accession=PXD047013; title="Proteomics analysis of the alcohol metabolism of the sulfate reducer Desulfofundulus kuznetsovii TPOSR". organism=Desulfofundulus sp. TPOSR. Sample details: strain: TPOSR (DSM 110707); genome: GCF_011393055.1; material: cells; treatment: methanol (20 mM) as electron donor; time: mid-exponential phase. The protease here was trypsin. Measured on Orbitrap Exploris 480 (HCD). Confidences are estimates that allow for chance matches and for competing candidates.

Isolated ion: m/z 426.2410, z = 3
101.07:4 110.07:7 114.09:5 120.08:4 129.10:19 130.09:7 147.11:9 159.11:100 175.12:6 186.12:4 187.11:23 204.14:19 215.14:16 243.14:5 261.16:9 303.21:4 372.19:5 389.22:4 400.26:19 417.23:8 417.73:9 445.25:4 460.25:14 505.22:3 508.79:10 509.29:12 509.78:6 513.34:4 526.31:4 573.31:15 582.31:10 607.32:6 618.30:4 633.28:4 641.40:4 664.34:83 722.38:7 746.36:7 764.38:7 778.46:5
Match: LEQQHQLPVGK [very strong]
Chemical formula: C56H93N17O17
Calculated mass: 1275.6935 Da
Protein: Citrate lyase subunit beta / citryl-CoA lyase (SAMN02745219_00139, A0A1M6AGQ1)
Termini: one end was not made by the enzyme
Residues whose order the peaks leave open: none
Marked peaks:
101.07 4 imm(Q)
110.07 7 imm(H)
114.09 5 ?
120.08 4 ?
129.10 19 y1-H2O
130.09 7 y1-NH3
147.11 9 y1
159.11 100 ?
175.12 6 ?
186.12 4 y2-H2O
187.11 23 y2-NH3
204.14 19 y2
215.14 16 a2
243.14 5 b2
261.16 9 ?
303.21 4 y3
372.19 5 ?
389.22 4 ?
400.26 19 y4
417.23 8 ?
417.73 9 ?
445.25 4 y8-NH3++
460.25 14 ?
505.22 3 ?
508.79 10 ?
509.29 12 y9-NH3++
509.78 6 ?
513.34 4 y5
526.31 4 ?
573.31 15 y10-H2O++
582.31 10 y10++
607.32 6 ?
618.30 4 b5-H2O
633.28 4 ?
641.40 4 y6
664.34 83 ?
722.38 7 ?
746.36 7 b6-H2O
764.38 7 b6
778.46 5 y7